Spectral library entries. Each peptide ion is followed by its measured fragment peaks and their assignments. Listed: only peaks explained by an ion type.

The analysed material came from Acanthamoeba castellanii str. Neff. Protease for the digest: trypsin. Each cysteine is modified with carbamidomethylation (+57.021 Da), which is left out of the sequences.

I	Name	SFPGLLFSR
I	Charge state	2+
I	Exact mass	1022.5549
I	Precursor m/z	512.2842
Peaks
207.113 55 = a2
268.166 12 = internal PGL
409.220 20 = y3
522.304 29 = y4
635.386 12 = y5
692.408 100 = y6
789.456 67 = y7
Estimated confidence: 0.99

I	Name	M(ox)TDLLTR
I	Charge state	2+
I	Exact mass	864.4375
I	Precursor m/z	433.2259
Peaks
112.087 3 = imm R-NH3
158.093 10 = y1-NH3
175.119 41 = y1
259.140 31 = y2-NH3
276.167 28 = y2
300.119 19 = b3-CH4SO
346.105 3 = b3-H2O
364.117 18 = b3
372.225 14 = y3-NH3
389.250 69 = y3
413.203 4 = b4-CH4SO
485.307 4 = y4-NH3
502.335 100 = y4
Estimated confidence: 0.98

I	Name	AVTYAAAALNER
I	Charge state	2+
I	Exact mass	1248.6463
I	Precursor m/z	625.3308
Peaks
136.076 36 = imm Y
143.082 4 = internal AA
143.118 30 = a2
171.114 24 = b2
175.119 13 = y1
237.124 37 = internal TY-CO
254.151 20 = b3-H2O
265.119 10 = internal TY
272.162 10 = b3
306.148 5 = internal YAA
336.155 13 = internal TYA
602.322 24 = y5
673.364 34 = y6
744.402 92 = y7
815.434 100 = y8
978.498 16 = y9
Estimated confidence: 0.99